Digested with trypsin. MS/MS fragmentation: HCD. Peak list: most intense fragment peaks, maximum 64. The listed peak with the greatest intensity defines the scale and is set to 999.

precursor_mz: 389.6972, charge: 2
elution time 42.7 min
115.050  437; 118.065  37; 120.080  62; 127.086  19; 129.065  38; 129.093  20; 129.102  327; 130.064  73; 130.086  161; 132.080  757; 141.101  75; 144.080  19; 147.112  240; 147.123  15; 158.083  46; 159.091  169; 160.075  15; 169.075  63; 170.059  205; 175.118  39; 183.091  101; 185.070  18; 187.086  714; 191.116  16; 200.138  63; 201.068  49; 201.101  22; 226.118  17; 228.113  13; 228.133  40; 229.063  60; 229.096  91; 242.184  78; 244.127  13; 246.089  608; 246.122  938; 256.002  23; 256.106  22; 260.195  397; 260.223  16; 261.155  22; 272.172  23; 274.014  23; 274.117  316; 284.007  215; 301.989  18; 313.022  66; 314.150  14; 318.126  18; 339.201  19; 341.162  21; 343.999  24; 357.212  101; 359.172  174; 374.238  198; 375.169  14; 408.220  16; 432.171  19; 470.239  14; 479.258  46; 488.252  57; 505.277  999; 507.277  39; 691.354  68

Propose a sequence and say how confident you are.
SWMNLK - 0.99

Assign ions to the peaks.
129.102 [y1-H2O], 130.086 [y1-NH3], 147.112 [y1], 159.091 [immonium W], 200.138 [internal NL-CO], 228.133 [internal NL], 242.184 [y2-H2O], 246.089 [internal MN], 246.122 [a2], 256.106 [b2-H2O], 260.195 [y2], 274.117 [b2], 318.126 [internal WM], 357.212 [y3-NH3], 359.172 [internal MNL], 374.238 [y3], 432.171 [internal WMN], 488.252 [y4-NH3], 505.277 [y4], 691.354 [y5]

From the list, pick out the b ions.
b2.

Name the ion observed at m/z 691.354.
Identity of m/z 691.354: y5 - the last 5 residues (WMNLK), charge 1+.